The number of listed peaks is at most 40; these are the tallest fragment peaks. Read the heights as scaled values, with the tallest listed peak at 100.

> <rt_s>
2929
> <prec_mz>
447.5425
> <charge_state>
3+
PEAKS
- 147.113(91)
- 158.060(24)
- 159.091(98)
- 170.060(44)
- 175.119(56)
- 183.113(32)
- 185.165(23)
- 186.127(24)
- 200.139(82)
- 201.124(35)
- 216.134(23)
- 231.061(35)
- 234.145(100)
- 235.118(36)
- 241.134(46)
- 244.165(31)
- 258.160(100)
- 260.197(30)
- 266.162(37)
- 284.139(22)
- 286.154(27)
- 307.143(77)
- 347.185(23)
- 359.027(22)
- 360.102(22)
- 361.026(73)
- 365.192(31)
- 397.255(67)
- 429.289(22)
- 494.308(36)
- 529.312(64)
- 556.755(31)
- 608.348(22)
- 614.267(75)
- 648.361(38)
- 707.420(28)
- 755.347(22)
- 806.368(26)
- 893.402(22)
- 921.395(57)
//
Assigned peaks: y1 +K = 147.113, y2 +C(+57.02) = 307.143, y5 +RYE = 755.347, y8(2+) +DEI = 556.755, y9(2+) +D = 614.267, a2 = 201.124
Peptide call: IDDEIRYEC(+57.02)K (0.99)
Mods: carbamidomethylation on C9; Theoretical neutral mass: 1339.6078 Da; Precursor error: -1.6 ppm; Source protein: Complement factor H (Cfh, Q91YB6); Taxon: Rattus norvegicus; Order not fixed by the main ion series: D3-I5, R6-E8

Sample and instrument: The sample was taken from Rattus norvegicus. Experimental condition: strain: Sprague-Dawley; material: liver; treatment: disulfiram; dose: 100 mg/kg body weight; medium: standard diet; time: 12 weeks. The digestion used trypsin. MS/MS on Q Exactive, fragmentation by HCD.